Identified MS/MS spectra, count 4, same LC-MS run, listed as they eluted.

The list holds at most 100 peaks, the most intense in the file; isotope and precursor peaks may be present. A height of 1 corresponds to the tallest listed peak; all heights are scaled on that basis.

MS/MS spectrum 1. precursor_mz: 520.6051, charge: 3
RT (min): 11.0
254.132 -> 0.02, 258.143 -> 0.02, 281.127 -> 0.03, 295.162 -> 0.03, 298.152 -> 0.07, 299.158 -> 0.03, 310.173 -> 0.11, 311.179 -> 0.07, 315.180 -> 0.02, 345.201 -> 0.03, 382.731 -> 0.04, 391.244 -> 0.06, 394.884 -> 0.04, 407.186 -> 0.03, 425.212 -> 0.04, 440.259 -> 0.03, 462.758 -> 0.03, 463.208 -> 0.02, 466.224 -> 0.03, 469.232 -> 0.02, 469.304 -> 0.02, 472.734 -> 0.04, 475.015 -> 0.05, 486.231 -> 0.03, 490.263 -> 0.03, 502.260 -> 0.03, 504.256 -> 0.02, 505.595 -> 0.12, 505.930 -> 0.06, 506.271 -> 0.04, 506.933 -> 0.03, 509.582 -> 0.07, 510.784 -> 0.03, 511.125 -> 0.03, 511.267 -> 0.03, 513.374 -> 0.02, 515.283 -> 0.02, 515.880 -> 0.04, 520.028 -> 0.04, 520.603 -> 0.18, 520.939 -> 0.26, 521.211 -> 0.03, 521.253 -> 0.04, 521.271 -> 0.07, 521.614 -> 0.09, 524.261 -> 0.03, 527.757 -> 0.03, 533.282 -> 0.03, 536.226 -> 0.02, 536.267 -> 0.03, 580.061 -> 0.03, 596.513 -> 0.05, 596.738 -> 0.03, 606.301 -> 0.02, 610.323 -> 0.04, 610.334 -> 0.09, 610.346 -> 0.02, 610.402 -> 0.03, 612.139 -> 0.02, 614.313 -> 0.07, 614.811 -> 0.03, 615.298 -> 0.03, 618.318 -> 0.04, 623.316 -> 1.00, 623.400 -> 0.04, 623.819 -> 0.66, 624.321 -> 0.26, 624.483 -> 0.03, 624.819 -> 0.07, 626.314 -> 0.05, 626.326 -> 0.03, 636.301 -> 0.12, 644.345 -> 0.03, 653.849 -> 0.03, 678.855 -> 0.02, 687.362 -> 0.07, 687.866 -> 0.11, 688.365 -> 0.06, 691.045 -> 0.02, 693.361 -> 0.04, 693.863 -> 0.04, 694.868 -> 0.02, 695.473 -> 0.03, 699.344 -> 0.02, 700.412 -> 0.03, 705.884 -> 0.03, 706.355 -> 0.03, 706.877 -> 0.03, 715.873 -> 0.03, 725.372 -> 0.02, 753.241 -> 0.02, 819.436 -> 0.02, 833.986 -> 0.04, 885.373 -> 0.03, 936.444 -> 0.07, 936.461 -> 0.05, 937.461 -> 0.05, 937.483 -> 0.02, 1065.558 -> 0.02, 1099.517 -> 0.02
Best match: WKPRQIDNPDYK 0.90
Bond coverage: 4 of 11; From protein: Calreticulin (Calr, P14211); Stretches of unproven order: P3-D7, N8-D10, Y11-K12
Peak assignments:
mz,ion
298.152,b2-NH3
310.173,y2
315.180,b2
407.186,y3-H2O
462.758,b7++
511.267,b8-NH3++
520.603,p+++
520.939,p+++ isotope
521.271,p+++ 2nd isotope
610.334,int(PRQID)
614.313,y10-H2O++
614.811,y10-H2O++ isotope
623.316,y10++
623.819,y10++ isotope
624.321,y10++ 2nd isotope
624.819,y10++ 3rd isotope
636.301,y5
678.855,y11-NH3++
687.362,y11++
687.866,y11++ isotope
688.365,y11++ 2nd isotope

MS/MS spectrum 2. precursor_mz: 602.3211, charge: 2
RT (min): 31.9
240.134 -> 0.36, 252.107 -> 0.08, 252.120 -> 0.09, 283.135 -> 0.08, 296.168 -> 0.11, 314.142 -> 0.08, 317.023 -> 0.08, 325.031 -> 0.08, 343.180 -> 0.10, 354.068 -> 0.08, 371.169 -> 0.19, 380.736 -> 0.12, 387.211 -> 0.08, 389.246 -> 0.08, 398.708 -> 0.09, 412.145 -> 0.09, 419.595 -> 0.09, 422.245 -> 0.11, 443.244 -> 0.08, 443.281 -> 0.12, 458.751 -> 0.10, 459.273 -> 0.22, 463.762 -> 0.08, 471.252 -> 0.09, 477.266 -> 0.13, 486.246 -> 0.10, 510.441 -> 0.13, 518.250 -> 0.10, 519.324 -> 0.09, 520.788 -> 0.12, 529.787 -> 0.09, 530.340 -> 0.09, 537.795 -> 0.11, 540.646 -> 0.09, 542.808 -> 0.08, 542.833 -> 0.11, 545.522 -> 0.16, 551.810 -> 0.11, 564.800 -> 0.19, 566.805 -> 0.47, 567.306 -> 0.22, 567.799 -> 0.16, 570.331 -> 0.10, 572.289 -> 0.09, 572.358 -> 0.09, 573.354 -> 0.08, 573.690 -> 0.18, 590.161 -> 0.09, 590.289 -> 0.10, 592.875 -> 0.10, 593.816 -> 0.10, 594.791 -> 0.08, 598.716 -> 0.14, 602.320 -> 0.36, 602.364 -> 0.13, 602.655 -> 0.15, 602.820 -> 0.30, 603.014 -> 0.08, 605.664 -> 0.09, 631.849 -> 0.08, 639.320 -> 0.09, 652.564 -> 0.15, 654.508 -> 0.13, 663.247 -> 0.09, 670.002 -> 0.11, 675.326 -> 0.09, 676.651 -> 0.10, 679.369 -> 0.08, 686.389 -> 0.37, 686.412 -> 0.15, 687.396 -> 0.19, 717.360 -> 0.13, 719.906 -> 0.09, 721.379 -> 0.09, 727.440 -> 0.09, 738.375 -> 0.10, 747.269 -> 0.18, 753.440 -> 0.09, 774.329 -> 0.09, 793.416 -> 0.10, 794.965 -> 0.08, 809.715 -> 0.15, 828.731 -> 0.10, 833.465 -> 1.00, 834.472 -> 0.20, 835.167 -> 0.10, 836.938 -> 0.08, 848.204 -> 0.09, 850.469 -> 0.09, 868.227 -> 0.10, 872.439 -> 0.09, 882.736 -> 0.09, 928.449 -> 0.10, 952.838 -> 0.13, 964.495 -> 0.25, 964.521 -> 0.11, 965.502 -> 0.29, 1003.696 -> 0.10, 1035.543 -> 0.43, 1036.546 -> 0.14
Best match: APAMFNIRNIG 0.99
Bond coverage: 8 of 10; From protein: Small ribosomal subunit protein eS1 (Rps3a, P97351); Stretches of unproven order: R8-I10
Peak assignments:
mz,ion
240.134,b3
343.180,a4
371.169,b4
459.273,y4
518.250,b5
564.800,b10++
566.805,y10++
567.306,y10++ isotope
572.358,y5
593.816,p-NH3++
602.320,p++
602.820,p++ isotope
686.389,y6
687.396,y6 isotope
833.465,y7
834.472,y7 isotope
964.495,y8
965.502,y8 isotope
1035.543,y9
1036.546,y9 isotope

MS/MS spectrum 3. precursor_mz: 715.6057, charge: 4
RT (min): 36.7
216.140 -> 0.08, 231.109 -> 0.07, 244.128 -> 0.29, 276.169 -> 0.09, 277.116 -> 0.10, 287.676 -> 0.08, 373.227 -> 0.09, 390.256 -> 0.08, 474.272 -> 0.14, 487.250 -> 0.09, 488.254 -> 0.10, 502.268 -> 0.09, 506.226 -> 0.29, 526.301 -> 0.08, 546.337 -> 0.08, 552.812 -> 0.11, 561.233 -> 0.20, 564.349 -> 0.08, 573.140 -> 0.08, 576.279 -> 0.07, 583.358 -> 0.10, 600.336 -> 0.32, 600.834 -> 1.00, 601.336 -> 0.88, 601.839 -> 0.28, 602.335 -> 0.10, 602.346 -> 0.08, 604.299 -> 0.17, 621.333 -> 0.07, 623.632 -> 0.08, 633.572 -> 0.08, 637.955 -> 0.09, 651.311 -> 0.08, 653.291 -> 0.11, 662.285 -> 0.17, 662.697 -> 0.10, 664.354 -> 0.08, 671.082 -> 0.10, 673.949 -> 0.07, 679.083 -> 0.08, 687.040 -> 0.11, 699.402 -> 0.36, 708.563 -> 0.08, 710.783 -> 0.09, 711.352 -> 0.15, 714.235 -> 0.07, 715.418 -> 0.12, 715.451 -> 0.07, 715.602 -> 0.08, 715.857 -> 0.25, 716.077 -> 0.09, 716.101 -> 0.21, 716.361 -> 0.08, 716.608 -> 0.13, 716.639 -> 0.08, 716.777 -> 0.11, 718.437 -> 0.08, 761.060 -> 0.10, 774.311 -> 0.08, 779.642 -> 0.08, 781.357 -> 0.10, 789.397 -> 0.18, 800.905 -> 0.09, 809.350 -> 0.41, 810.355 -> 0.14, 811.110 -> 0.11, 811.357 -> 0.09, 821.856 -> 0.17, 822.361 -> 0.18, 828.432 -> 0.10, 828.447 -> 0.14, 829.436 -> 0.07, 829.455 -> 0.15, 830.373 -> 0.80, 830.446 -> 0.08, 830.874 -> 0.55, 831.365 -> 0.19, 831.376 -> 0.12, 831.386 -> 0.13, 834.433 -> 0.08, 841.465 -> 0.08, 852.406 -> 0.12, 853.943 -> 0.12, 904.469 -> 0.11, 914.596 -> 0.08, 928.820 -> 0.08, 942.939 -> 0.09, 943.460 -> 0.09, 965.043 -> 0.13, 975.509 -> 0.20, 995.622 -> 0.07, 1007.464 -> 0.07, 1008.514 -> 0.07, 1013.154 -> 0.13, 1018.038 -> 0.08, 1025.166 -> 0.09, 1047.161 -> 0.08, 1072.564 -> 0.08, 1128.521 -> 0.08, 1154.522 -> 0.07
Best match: KGEMDTFPTFKFDDPKFEVIDKPQ 0.99
Bond coverage: 13 of 23; From protein: ATP synthase peripheral stalk subunit F6, mitochondrial (Atp5pf, P97450); Stretches of unproven order: K1-D5, P8-T9, F12-D14, P15-K16, D21-K22, P23-Q24
Peak assignments:
mz,ion
244.128,y2
276.169,int(FK)
277.116,int(FE)
373.227,int(PKF)
474.272,int(PTFK)
487.250,y4
488.254,y8++
502.268,int(PKFE)
506.226,int(KFDD)
561.233,b5
600.336,y5
600.834,y10++
601.336,int(PKFEV)
602.335,int(PKFEV) isotope
662.285,b6
699.402,y6
711.352,p-NH3++++
715.602,p++++
715.857,p++++ isotope
716.101,p++++ 2nd isotope
781.357,a7
789.397,y13++
809.350,b7
810.355,b7 isotope
811.357,b7 2nd isotope
821.856,b14-NH3++
822.361,b14-NH3++ isotope
828.447,y7
830.373,b14++
830.874,b14++ isotope
831.376,b14++ 2nd isotope
942.939,b16++
975.509,y8
1007.464,b9
1154.522,b10

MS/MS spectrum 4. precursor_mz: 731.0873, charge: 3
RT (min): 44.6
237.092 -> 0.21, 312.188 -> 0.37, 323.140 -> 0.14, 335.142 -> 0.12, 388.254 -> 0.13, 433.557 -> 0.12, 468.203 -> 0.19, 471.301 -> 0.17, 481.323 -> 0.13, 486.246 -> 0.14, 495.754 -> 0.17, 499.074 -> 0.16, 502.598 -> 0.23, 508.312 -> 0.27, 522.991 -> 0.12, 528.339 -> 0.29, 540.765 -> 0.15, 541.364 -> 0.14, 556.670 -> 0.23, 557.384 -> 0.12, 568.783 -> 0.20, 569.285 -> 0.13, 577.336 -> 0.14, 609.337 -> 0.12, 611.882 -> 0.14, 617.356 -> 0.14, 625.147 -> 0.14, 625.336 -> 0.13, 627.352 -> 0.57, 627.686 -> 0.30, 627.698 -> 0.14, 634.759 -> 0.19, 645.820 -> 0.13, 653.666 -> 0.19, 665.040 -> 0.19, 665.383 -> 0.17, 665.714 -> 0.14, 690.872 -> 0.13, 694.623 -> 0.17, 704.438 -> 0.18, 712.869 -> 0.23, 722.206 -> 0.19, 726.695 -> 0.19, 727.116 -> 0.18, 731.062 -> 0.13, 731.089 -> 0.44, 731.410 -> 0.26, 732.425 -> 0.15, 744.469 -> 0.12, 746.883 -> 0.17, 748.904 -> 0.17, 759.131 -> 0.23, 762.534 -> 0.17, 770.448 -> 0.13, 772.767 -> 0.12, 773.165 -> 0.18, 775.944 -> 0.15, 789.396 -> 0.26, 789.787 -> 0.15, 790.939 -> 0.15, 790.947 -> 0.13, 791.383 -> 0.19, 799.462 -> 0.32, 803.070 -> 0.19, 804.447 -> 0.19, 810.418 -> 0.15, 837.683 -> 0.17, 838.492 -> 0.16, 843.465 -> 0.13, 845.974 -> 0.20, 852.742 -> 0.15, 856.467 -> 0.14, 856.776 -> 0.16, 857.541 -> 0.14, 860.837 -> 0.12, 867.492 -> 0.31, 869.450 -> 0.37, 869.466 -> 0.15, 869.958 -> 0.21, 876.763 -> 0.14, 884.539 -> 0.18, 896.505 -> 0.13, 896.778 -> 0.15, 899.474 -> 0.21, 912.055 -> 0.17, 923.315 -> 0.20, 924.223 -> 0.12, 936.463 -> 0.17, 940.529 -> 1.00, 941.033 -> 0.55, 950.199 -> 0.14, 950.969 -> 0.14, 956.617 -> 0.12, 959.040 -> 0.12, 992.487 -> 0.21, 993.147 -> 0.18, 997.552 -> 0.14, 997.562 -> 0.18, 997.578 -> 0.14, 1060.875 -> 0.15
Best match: TPLPVSPDNSAGVVLKDLLKQ 0.90
Bond coverage: 8 of 20; From protein: Thyroid hormone receptor interactor 11 (Trip11, B2RY51); Stretches of unproven order: T1-L3, P4-V5, S6-G12, K16-L18, K20-Q21
Peak assignments:
mz,ion
312.188,b3
388.254,y3
508.312,b5
528.339,y9++
577.336,b6-H2O
627.352,y18+++
627.686,y18+++ isotope
744.469,y6
857.541,y7
940.529,y18++
941.033,y18++ isotope
956.617,y8
959.040,b19++

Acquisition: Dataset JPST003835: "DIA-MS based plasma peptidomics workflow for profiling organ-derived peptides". Organism: Mus musculus. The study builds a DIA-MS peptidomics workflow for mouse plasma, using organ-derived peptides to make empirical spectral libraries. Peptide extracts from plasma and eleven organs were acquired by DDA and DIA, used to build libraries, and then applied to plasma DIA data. Sample details: material: pancreas; extract: endogenous peptide extract. There was no protease digestion in this experiment. Note that the instrument was timsTOF HT.